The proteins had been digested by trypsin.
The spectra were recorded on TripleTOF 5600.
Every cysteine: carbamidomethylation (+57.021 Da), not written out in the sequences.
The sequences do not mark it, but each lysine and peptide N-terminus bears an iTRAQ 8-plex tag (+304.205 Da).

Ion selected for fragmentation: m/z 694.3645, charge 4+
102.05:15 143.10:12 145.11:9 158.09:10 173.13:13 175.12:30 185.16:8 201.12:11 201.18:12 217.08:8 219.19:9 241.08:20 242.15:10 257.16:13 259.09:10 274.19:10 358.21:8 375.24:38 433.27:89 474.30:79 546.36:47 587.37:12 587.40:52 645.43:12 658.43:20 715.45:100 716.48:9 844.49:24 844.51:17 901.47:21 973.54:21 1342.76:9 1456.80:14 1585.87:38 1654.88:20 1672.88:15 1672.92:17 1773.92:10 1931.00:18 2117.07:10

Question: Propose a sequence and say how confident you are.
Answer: QIVQNLRGENESEEEGAIVTVR (99%)

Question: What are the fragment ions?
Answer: 158.09: y1-NH3, 175.12: y1, 217.08: int ES, 241.08: int EE-H2O, 242.15: int GAI, 257.16: y2-NH3, 259.09: int EE, 274.19: y2, 358.21: y3-NH3, 375.24: y3, 433.27: b1, 474.30: y4, 546.36: b2, 587.40: y5, 645.43: b3, 658.43: y6, 715.45: y7, 844.49: y8, 901.47: b13^2, 973.54: y9, 1342.76: b9, 1456.80: b10, 1585.87: b11, 1654.88: b12-H2O, 1672.88: b12, 1931.00: b14, 2117.07: b16

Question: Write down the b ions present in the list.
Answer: b1, b2, b3, b9, b10, b11, b12, b13, b14 and b16.

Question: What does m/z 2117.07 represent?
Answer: The ion observed at m/z 2117.07 is b16. It represents the first 16 residues (QIVQNLRGENESEEEG), charge 1+.

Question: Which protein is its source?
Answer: Arachin Ahy-4 (Q5I6T2), residues 281 to 302 (shared; other genes: 1).